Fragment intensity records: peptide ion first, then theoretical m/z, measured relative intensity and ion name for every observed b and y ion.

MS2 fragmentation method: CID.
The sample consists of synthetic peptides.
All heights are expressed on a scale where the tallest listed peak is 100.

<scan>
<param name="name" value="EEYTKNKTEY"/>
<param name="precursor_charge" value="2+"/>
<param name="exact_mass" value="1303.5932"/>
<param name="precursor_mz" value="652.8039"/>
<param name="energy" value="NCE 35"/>
<masses>182.081 259.092 311.124 326.153 383.174 391.706 412.171 422.156 442.230 447.222 497.746 523.761 540.266 562.267 588.283 651.298 654.309 765.341 782.404 883.452 893.436 994.484 1046.515 1123.527 1175.558</masses>
<heights>1 14 5 2 1 2 8 5 10 1 8 100 20 80 28 1 3 13 37 38 27 10 24 5 1</heights>
<ion>"y1" "b2" "y2" "b5(2+)" "b6(2+)" "y6(2+)" "y3" "b3" "y7(2+)" "b7(2+)" "b8(2+)" "y8(2+)" "y4" "b9(2+)" "y9(2+)" "b5" "y5" "b6" "y6" "y7" "b7" "b8" "y8" "b9" "y9"</ion>
</scan>

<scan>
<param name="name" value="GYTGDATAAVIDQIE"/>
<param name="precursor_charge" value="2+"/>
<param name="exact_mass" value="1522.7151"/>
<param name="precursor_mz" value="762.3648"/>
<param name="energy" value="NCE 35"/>
<masses>261.145 322.140 379.161 389.203 494.188 504.230 565.225 617.314 666.273 716.383 737.310 787.420 808.347 858.457 907.416 959.504 1020.500 1030.542 1135.527 1145.568 1202.590 1263.585 1303.638 1376.669</masses>
<heights>25 2 2 3 5 42 9 100 23 66 27 28 34 21 74 17 64 8 8 3 6 44 2 15</heights>
<ion>"y2" "b3" "b4" "y3" "b5" "y4" "b6" "y5" "b7" "y6" "b8" "y7" "b9" "y8" "b10" "y9" "b11" "y10" "b12" "y11" "y12" "b13" "y13" "b14"</ion>
</scan>

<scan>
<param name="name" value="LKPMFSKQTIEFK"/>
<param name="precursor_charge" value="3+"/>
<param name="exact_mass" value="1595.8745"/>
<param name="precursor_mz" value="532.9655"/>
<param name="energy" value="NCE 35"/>
<masses>170.123 212.116 242.186 294.181 309.178 319.181 339.239 352.694 383.211 416.741 423.224 447.258 470.280 480.770 490.774 536.308 564.308 587.836 617.348 629.829 637.356 652.358 678.355 704.380 725.892 742.403 765.414 832.475 893.509 960.534 980.541 1061.581 1127.609 1258.650</masses>
<heights>1 1 5 4 1 1 1 1 1 1 1 1 1 1 1 1 1 1 1 1 1 5 100 1 1 1 1 1 1 1 1 1 1 1</heights>
<ion>"b3(2+)" "y3(2+)" "b2" "y2" "b5(2+)" "y5(2+)" "b3" "b6(2+)" "y6(2+)" "b7(2+)" "y3" "y7(2+)" "b4" "b8(2+)" "y8(2+)" "y4" "y9(2+)" "b10(2+)" "b5" "y10(2+)" "y5" "b11(2+)" "y11(2+)" "b6" "b12(2+)" "y12(2+)" "y6" "b7" "y7" "b8" "y8" "b9" "y9" "y10"</ion>
</scan>

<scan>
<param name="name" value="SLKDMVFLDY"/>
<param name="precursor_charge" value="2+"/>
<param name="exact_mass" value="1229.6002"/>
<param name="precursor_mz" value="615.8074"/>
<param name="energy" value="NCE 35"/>
<masses>182.081 201.123 288.147 297.108 329.218 410.192 411.215 444.245 467.757 515.749 525.270 557.261 572.291 575.286 656.329 674.354 787.370 821.423 902.396 934.507 1030.491 1049.534</masses>
<heights>13 5 1 63 3 22 4 3 9 2 67 81 1 14 11 100 2 47 6 93 16 48</heights>
<ion>"y1" "b2" "b5(2+)" "y2" "b3" "y3" "b7(2+)" "b4" "b8(2+)" "y8(2+)" "b9(2+)" "y4" "y9(2+)" "b5" "y5" "b6" "y6" "b7" "y7" "b8" "y8" "b9"</ion>
</scan>